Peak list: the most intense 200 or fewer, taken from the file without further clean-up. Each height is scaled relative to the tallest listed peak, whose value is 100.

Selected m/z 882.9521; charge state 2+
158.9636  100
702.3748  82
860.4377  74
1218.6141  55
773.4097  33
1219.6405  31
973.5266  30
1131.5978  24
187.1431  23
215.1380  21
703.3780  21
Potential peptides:
1) LSTSSASSALSAPSTEIR: highly likely
Mods: none
Chemical formula: C72H125N21O30
Monoisotopic mass: 1763.8901 Da
Precursor error: -0.3 ppm
Bonds covered: 6 of 17
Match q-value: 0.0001
Neutral mass: 1763.890 Da
Residues whose order the peaks leave open: L1-A6, S8-A9, P13-R18
Peak identities: 702.3748 -> y6+; 773.4097 -> y7+; 860.4377 -> y8+; 973.5266 -> y9+; 1131.5978 -> y11+; 1218.6141 -> y12+; 703.3780 -> y6+ M+1

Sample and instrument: The origin of the sample is Saccharomyces cerevisiae. Conditions of this sample: material: whole cell lysate, affinity pulldown eluate; medium: YPD; time: mid-exponential phase. Proteolysis: trypsin. MS instrument: Q Exactive.